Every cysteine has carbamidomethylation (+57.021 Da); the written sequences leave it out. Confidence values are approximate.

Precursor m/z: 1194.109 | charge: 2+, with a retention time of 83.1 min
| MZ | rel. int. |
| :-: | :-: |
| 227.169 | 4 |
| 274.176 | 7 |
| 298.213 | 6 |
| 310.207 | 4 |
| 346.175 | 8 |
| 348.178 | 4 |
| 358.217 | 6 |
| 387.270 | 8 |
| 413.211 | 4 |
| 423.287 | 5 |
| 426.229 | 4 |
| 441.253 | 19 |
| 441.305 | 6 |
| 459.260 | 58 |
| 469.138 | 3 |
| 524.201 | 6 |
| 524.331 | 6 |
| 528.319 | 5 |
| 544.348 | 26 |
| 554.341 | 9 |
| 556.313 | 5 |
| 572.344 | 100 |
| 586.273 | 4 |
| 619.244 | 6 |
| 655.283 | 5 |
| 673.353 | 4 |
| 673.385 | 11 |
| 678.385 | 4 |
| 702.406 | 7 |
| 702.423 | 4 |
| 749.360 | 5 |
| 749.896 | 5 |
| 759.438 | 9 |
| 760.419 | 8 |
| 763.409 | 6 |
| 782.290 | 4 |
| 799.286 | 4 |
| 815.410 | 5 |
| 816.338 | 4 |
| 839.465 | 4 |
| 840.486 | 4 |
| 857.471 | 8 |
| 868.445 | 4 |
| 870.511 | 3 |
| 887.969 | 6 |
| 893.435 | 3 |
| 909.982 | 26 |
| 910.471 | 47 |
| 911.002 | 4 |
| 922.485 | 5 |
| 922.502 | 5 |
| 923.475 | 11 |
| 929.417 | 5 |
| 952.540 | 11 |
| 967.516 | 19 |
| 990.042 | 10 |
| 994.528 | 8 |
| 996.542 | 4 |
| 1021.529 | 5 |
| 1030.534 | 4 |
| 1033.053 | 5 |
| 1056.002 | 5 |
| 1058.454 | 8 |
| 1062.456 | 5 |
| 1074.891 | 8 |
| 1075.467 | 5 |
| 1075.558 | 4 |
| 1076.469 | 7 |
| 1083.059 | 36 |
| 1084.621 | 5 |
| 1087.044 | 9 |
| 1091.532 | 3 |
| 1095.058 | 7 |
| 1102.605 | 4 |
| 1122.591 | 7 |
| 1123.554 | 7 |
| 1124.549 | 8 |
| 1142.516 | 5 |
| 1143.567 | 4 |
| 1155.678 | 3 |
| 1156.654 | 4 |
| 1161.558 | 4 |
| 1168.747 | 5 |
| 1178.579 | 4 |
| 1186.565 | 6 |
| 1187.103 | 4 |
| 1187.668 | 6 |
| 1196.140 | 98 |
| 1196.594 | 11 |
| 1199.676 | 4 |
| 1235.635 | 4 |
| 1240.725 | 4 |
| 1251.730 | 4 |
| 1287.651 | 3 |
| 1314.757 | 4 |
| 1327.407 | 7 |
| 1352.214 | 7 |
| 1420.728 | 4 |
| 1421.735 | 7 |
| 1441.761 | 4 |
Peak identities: 387.27 y(3) +LVR, 702.41 y(6) +TDV, 1102.61 y(10), 1441.76 y(13) +EPL, 1087.04 y(19)++, 1143.57 y(20)++ +I, 586.27 b(5), 1075.47 b(9), 1084.62 y(10)-H2O, 1021.53 y(18)-NH3++, 929.42 b(8)-NH3, 1058.45 b(9)-NH3
Assignment: TINQESCIEPLAESITDVLVR (confidence 90%)
Modifications: only the fixed ones
Molecular formula: C101H171N27O37S
Theoretical neutral mass: 2386.2050 Da
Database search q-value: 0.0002
Protein: Induced myeloid leukemia cell differentiation protein Mcl-1 (MCL1, Q07820)
Observed mass: 2386.203 Da
Stretches of unproven order: N3-E5, S6-I8, P10-L11, A12-I15, T16-V18, L19-R21

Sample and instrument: Taxon: Homo sapiens. Proteolytic enzyme: trypsin. Instrument for these spectra: autoflex.